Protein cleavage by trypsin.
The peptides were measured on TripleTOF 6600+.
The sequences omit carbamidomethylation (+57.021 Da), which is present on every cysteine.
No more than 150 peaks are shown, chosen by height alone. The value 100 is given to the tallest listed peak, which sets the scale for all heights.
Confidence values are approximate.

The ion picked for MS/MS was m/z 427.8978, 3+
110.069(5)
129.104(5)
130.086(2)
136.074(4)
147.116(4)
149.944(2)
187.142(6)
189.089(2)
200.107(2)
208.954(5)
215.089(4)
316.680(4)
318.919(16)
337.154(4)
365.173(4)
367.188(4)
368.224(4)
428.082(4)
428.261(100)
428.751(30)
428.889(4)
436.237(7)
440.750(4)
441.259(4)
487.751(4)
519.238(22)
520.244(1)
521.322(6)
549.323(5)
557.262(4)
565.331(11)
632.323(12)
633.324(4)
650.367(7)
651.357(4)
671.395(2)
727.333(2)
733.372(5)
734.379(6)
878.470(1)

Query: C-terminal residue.
Residue: lysine (K).

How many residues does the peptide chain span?
11 residues long.

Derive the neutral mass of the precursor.
1280.672 Da, from (m/z − 1.00728) × 3.

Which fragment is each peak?
519.238 = y4 | 632.323 = y5 | 436.237 = b4 | 650.367 = b6 | 521.322 = a5 | 110.069 = imm(H) | 549.323 = b5 | 733.372 = y6 | 633.324 = y5+i | 316.680 = b6-H2O(2+) | 367.188 = y6(2+) | 130.086 = y1-NH3 | 878.470 = b8 | 520.244 = y4+i

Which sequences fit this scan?
AQHVITLDQEK
Confidence: 99%
Not ruled out: none found

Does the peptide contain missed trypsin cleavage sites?
Missed cleavages: none.

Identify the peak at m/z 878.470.
mz=878.470; ion=b8; description=the first 8 residues (AQHVITLD), charge 1+

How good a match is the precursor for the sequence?
Theoretical m/z 427.8981; mass error -0.7 ppm.

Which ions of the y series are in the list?
y4, y5 and y6.